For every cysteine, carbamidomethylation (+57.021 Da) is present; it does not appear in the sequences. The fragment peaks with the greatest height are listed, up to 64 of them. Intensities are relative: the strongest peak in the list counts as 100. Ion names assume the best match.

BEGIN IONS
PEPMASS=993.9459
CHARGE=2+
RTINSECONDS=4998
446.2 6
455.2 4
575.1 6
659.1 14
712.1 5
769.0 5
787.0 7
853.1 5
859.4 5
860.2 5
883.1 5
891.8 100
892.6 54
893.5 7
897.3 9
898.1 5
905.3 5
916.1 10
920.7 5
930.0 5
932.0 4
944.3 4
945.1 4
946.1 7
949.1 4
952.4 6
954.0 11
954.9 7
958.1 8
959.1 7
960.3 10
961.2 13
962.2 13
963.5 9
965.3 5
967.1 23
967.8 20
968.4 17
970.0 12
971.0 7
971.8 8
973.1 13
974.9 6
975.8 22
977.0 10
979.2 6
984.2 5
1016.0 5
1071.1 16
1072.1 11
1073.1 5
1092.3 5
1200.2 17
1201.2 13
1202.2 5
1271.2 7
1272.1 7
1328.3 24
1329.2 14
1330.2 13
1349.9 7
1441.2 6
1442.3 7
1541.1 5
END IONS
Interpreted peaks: 446.2 is y4; 575.1 is y5; 853.1 is y7; 1071.1 is y9; 1200.2 is y10; 1271.2 is y11; 1328.3 is y12; 891.8 is y16(2+); 965.3 is y17(2+); 659.1 is b6; 787.0 is b8; 916.1 is b9; 769.0 is b8-H2O; 1072.1 is y9 M+1; 1201.2 is y10 M+1; 1329.2 is y12 M+1
Match: GFPDELGAEAM(+15.99)MFEALDK
ID confidence: more likely than not, 80%
Runners-up: GFPDELGAEAMM(+15.99)FEALDK, less likely, 20%
These differ only in where the modification sits.
Measured neutral mass: 1985.877 Da

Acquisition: Proteolytic enzyme: trypsin. The fragmentation method was CID. MS2 resolution: low (0.5 m/z tolerance).